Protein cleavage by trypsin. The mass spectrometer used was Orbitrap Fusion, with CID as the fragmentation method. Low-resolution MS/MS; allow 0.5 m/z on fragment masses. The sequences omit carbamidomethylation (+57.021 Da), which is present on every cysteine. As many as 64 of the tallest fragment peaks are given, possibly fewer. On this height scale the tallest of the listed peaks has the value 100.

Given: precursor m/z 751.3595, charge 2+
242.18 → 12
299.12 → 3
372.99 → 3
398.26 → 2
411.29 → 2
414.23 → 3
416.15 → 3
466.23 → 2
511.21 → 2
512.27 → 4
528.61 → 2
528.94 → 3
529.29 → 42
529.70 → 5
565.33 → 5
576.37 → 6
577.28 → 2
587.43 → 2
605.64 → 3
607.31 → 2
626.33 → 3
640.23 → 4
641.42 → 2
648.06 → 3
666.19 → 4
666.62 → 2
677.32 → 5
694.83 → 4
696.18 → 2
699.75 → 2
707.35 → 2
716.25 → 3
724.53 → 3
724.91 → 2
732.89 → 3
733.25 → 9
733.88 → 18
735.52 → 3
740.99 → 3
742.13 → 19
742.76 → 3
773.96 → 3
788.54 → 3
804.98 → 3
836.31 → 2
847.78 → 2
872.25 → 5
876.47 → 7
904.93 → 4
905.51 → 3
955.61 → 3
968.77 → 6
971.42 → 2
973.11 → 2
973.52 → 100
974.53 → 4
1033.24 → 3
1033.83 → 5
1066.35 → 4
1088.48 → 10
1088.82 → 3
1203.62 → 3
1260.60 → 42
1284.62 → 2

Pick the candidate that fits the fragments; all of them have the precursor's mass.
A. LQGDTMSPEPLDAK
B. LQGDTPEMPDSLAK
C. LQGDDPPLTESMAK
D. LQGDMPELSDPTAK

Choose C, LQGDDPPLTESMAK.

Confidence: 99%
Ion assignments:
- 565.33: y5
- 666.19: y6 +T
- 876.47: y8 +PL
- 973.52: y9 +P
- 1088.48: y10 +D
- 1203.62: y11 +D
- 1260.60: y12 +G
- 694.83: y13²⁺ +Q
- 242.18: b2 +LQ
- 299.12: b3 +G
- 414.23: b4 +D
- 529.29: b5 +D
- 626.33: b6 +P
- 1284.62: b12
- 511.21: b5-H2O
- 512.27: b5-NH3
- 742.13: precursor-H2O²⁺
- 974.53: y9 iso1